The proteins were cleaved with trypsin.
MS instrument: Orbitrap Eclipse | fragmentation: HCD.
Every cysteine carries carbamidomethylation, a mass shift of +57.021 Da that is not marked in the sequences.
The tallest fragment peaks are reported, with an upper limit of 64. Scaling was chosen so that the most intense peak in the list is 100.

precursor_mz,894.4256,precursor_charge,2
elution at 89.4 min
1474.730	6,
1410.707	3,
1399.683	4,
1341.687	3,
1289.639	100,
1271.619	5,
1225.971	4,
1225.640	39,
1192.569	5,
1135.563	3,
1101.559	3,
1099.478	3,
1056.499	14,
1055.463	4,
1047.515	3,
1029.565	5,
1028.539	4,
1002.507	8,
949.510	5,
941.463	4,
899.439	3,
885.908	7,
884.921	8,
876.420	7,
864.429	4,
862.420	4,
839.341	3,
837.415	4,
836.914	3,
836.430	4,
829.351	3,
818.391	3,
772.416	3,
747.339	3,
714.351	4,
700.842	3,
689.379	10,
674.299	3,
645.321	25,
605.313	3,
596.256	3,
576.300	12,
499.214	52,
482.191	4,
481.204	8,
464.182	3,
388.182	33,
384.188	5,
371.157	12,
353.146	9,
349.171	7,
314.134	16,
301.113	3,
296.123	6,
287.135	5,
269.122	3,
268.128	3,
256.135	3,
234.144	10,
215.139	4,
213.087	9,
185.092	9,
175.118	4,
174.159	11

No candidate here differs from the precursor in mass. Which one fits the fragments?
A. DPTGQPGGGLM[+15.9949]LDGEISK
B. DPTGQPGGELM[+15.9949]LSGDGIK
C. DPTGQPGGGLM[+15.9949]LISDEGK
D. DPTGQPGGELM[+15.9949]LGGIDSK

D - DPTGQPGGELM[+15.9949]LGGIDSK. Matching the b and y ions to the spectrum gives 12 for A, 17 for B, 11 for C and 19 for D.

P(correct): 99%
Labelled peaks:
ion	m/z
a2	185.092
b2	213.087
y2	234.144
int(TGQ-H2O)	269.122
int(TGQ)	287.135
b3-H2O	296.123
b3	314.134
y3	349.171
b4-H2O	353.146
b4	371.157
int(PTGQ)	384.188
b5-H2O	481.204
b5-NH3	482.191
b5	499.214
y6	576.300
b6	596.256
y13²⁺	645.321
y7	689.379
y14-NH3²⁺	700.842
y8-CH4SO	772.416
y8-H2O	818.391
y8	836.430
y17²⁺	836.914
y17²⁺+i	837.415
b9	839.341
parent-NH3²⁺	885.908
y9	949.510
b11	1099.478
y11	1135.563
y12	1192.569
y13-CH4SO	1225.640
y13-H2O	1271.619
y13	1289.639
y14-H2O	1399.683
y15	1474.730